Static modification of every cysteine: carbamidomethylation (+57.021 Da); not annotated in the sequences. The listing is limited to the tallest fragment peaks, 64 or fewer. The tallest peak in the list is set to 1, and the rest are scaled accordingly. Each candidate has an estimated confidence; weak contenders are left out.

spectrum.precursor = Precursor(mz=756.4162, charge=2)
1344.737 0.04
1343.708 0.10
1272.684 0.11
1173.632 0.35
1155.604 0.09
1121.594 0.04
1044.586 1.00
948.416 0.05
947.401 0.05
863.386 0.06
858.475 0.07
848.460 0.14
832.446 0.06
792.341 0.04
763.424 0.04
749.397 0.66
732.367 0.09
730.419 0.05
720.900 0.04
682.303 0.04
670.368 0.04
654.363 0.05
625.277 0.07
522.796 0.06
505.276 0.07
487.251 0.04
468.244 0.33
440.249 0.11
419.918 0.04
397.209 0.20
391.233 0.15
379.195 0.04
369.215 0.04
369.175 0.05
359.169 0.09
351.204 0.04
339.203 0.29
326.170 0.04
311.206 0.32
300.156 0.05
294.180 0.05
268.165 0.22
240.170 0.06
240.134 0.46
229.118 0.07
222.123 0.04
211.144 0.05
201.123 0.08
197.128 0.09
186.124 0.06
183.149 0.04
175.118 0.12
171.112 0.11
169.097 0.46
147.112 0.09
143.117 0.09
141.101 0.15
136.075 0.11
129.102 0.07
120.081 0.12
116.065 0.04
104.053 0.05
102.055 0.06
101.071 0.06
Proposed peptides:
  APAVEPVVPFNPFK, 0.99
Modified residues: none
Error: -0.4 ppm
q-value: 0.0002
Precursor neutral mass: 1510.818 Da
Fragment assignments:
- 102.055: imm(E)
- 120.081: imm(F)
- 129.102: y1-H2O
- 141.101: a2
- 143.117: int(AV-CO)
- 147.112: y1
- 169.097: b2
- 171.112: int(AV)
- 197.128: int(PV)
- 201.123: int(VE-CO)
- 222.123: b3-H2O
- 229.118: int(VE)
- 240.134: b3
- 268.165: int(PAV)
- 294.180: y2
- 300.156: int(AVE)
- 311.206: a4
- 326.170: int(VEP)
- 339.203: b4
- 359.169: int(PFN)
- 391.233: y3
- 397.209: int(PAVE)
- 440.249: a5
- 468.244: b5
- 505.276: y4
- 522.796: y9^2
- 654.363: int(PVVPFN)
- 720.900: y13^2
- 732.367: y6-NH3
- 749.397: y6
- 848.460: y7
- 1044.586: y9
- 1121.594: b11
- 1173.632: y10
- 1272.684: y11

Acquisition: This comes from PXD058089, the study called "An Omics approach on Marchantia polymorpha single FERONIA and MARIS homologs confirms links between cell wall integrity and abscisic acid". Taxonomy: Marchantia polymorpha. The sample: run type: fraction series; material: thallus with rhizoids; pooled conditions: Tak-1, Tak-2, Mpfer-1, Mpmri-1; extract: strong cation exchange fractionation; fraction: SCX fraction 5. The digestion used trypsin. Note that the data were acquired on Q Exactive Plus with HCD fragmentation.